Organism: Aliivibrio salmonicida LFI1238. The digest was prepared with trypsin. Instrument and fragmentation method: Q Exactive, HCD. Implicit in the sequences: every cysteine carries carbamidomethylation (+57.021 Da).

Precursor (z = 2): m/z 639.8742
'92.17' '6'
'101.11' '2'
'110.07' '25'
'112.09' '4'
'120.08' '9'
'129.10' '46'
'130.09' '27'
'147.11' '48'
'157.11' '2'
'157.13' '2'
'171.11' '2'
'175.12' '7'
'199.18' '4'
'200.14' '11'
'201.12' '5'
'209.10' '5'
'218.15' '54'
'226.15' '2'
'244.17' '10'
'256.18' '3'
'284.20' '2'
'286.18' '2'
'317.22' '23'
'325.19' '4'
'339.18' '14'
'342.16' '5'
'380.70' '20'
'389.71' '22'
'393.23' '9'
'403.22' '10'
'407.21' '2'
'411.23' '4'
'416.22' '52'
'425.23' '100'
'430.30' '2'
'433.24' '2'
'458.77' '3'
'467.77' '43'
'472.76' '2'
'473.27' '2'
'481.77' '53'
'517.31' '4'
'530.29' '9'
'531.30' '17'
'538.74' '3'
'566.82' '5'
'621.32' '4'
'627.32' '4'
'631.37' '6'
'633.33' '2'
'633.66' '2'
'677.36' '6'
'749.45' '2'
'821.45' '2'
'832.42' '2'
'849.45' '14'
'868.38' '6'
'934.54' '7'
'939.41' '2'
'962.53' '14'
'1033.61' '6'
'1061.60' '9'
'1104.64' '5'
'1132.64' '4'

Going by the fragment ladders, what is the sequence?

The neutral mass calculated from the precursor m/z 639.8742 and charge 2+ is 1277.734 Da.

With water plus a proton (19.018) as the starting point, the y ladder from the C-terminus reads:
y1 147.11: +128.09 = K
y2 218.15: +71.04 = A
y3 317.22: +99.07 = V
y4 430.30: +113.08 = L/I
y ion 749.45: +319.15 = possibly R + Y (order not shown)
What is left from the last y ion to MH+: 529.29 = a stretch of undetermined residues

b ladder (N-terminus first), start = proton (1.007):
b2 256.18: +255.17 = possibly R + V (order not shown)
b3 393.23: +137.05 = H
b4 530.29: +137.06 = H
b5 677.36: +147.07 = F
b7 849.45: +172.09 = possibly A + T (order not shown)
b8 962.53: +113.08 = L/I
b9 1061.60: +99.07 = V
b10 1132.64: +71.04 = A
What is left from the last b ion to MH+ less water: 128.09 = K

The steps fix <gap 255.17>HHF<gap 172.09>LVAK, where a mass stands for residues that they leave open. L = Leu or Ile.

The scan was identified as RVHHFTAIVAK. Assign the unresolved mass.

- RV: calculated 255.170, observed 255.17
- TA: calculated 172.085, observed 172.09
Whole peptide: calculated 1277.736 Da, measured 1277.734.

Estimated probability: 99%
Annotated peaks: 425.23: b(7)^2+, 218.15: y(2), 481.77: b(8)^2+, 416.22: b(7)-H2O^2+, 147.11: y(1), 129.10: y(1)-H2O, 130.09: y(1)-NH3, 110.07: imm. H, 317.22: y(3), 389.71: b(6)^2+, 380.70: b(6)-H2O^2+, 531.30: b(9)^2+, 339.18: b(5)^2+, 849.45: b(7), 962.53: b(8), 200.14: y(2)-H2O, 1061.60: b(9), 120.08: imm. F, 393.23: b(3), 530.29: b(4), 934.54: a(8), 1033.61: a(9), 677.36: b(5), 631.37: p-NH3^2+, 566.82: b(10)^2+, 201.12: y(2)-NH3, 1104.64: y(10)-H2O, 1132.64: b(10), 112.09: imm. R-NH3, 256.18: b(2), 821.45: a(7), 430.30: y(4), 101.11: imm. K, 284.20: int AIV, 832.42: b(7)-NH3, 433.24: int FTAI, 286.18: int TAI, 171.11: int VA, 472.76: b(8)-H2O^2+, 749.45: y(7)